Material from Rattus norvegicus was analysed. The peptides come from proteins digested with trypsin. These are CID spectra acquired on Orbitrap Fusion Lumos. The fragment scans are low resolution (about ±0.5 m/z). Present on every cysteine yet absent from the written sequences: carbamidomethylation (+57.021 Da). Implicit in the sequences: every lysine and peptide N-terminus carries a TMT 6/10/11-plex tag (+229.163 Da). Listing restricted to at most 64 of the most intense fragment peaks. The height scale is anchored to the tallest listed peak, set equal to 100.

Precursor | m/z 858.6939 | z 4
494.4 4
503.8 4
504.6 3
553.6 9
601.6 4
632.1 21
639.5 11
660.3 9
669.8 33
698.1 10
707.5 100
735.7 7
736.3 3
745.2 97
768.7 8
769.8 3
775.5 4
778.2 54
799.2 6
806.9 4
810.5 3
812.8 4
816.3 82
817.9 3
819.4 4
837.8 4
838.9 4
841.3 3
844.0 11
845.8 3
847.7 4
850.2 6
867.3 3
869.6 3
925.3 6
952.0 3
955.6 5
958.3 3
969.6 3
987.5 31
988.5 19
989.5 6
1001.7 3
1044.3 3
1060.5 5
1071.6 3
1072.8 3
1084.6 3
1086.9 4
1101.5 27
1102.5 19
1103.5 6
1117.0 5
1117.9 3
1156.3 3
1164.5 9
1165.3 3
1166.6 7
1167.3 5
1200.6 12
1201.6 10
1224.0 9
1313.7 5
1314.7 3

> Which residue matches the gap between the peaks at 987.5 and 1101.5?
gap=114.0; residue=asparagine (N); residue mass=114.0

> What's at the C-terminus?
R = arginine.

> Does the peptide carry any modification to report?
No modifications to list.

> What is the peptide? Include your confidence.
LTGVIVGHVGDGNFHCILLVNPDDVEEQR, very high, 99%

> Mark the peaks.
mz,ion
553.6,b9^2
632.1,b16^3
639.5,b11^2
660.3,y5
669.8,b17^3
707.5,b18^3
745.2,b19^3
775.5,y6
778.2,b20^3
869.6,b7
987.5,y8
988.5,y8 M+1
1101.5,y9
1102.5,y9 M+1
1164.5,y20^2
1200.6,y10
1201.6,y10 M+1
1313.7,y11
1314.7,y11 M+1

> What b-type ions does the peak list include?
b7, b9, b11, b16, b17, b18, b19 and b20.

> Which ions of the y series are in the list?
y5, y6, y8, y9, y10, y11 and y20.